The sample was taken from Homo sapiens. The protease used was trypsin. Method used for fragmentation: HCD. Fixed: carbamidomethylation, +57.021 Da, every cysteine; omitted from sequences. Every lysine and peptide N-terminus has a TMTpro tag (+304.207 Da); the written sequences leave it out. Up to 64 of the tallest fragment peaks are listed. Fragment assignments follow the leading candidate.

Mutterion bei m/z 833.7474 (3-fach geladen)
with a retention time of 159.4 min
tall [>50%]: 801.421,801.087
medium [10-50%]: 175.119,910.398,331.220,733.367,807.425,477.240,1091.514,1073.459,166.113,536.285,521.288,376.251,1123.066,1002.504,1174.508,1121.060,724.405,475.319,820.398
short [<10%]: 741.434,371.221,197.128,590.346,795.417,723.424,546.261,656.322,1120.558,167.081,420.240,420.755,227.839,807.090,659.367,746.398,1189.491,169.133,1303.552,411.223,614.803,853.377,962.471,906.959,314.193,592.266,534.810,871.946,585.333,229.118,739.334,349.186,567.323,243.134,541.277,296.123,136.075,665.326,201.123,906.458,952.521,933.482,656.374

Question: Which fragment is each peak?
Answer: 175.119 y1+ +R; 331.220 y2+ +R; 166.113 y2++; 741.434 y6+; 371.221 y6++; 420.755 y7++ +V; 534.810 y9++ +VE; 871.946 y15++; 376.251 b1+ +A; 475.319 b2+ +V; 590.346 b3+ +D; 1189.491 b8+; 314.193 y2-NH3+; 723.424 y6-H2O+; 724.405 y6-NH3+; 952.521 y8-NH3+; 906.458 y16-H3PO4++; 659.367 b4-H3PO4+; 739.334 b4-H2O+; 746.398 b5-H3PO4+; 962.471 b7-H3PO4+; 1091.514 b8-H3PO4+; 801.087 parent-H3PO4+++; 411.223 int PVVD; 567.323 int PVVDR; 801.421 parent-H3PO4+++ iso1; 906.959 y16-H3PO4++ iso1

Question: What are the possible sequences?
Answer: AVDS[+79.9663]SSEEIEVEVPVVDRR - 0.90

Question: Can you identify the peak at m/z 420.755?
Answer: m/z 420.755 is labelled y7++, which refers to the last 7 residues (VPVVDRR), charge 2+.

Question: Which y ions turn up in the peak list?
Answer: y1, y2, y6, y7, y9 and y15.

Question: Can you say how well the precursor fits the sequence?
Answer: The calculated m/z comes out at 833.7481, for an error of -0.9 ppm.

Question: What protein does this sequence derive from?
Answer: Soluble lamin-associated protein of 75 kDa (FAM169A, Q9Y6X4), residues 632 to 650.